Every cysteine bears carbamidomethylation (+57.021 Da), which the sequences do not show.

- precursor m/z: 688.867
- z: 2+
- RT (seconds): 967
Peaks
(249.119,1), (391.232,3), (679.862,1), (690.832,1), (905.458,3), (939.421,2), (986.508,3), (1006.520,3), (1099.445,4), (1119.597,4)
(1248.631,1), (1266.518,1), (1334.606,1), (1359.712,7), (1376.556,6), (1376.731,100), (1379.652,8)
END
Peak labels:
391.232,y3 +PFK
905.458,y8
1006.520,y9 +T
1119.597,y10 +L
1248.631,y11 +E
986.508,b9
679.862,p-H2O++
1376.731,p
What it could be:
1. KELTSEQVAPFK | 0.90
Formula: C62H101N15O20
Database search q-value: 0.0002
Species: Periconia digitata
Precursor neutral mass: 1375.719 Da

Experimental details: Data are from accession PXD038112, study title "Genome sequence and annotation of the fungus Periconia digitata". Sample organism: Periconia digitata. Sample details: strain: Y3 (CNCM I-4278); material: mycelium. Proteins were proteolysed with trypsin. The spectra were recorded on timsTOF Pro.